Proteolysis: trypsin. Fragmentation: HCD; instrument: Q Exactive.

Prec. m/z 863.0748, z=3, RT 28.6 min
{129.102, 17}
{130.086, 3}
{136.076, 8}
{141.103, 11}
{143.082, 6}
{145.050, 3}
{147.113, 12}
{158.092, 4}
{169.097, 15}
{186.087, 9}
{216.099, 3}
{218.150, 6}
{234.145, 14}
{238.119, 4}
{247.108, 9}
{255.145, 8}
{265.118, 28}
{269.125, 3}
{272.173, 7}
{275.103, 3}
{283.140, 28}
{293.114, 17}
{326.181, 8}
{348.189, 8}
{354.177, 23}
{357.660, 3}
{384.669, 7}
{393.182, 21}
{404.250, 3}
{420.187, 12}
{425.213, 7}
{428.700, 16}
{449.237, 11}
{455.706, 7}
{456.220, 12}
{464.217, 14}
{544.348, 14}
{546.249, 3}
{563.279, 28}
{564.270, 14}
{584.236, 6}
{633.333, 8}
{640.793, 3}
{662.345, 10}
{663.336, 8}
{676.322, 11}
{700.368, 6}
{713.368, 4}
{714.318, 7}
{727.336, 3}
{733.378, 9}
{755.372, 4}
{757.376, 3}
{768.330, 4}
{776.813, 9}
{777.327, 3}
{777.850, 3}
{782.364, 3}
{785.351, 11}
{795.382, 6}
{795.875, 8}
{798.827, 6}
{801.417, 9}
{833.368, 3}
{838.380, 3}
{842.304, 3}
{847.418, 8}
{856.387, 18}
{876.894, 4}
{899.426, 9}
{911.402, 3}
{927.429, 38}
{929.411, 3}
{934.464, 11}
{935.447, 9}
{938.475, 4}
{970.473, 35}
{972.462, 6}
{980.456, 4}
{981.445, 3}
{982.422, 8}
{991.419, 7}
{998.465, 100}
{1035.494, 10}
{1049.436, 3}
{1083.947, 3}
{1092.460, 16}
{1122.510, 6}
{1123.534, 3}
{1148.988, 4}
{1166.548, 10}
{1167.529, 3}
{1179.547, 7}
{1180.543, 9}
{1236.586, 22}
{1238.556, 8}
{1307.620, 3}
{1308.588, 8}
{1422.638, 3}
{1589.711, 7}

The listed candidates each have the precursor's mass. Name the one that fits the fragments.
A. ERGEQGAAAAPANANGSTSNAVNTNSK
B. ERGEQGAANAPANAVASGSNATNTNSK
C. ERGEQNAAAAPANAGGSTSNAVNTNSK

Answer: C
Count the b and y ions that match: 11 for A, 6 for B and 26 for C.

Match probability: 99%
Peak annotations:
129.102 y1-H2O
130.086 y1-NH3
141.103 internal AP-CO
143.082 internal AA
147.113 y1
158.092 internal NA-CO
169.097 internal AP
186.087 internal NA
216.099 internal NT
234.145 y2
269.125 b2-NH3
283.140 internal PAN
348.189 y3
354.177 internal APAN
357.660 b6^2+
384.669 b7-NH3^2+
393.182 b7^2+
420.187 b8-NH3^2+
428.700 b8^2+
449.237 y4
455.706 b9-NH3^2+
464.217 b9^2+
546.249 y5-NH3
563.279 y5
640.793 b13^2+
662.345 y6
676.322 b14^2+
714.318 b6
733.378 y7
768.330 b7-NH3
785.351 b7
795.382 y17^2+
838.380 b8-H2O
847.418 y8
856.387 b8
927.429 b9
934.464 y9
970.473 a10
980.456 b10-H2O
981.445 b10-NH3
998.465 b10
1035.494 y10
1166.548 b12
1179.547 y12
1180.543 y12 iso1
1236.586 y13
1307.620 y14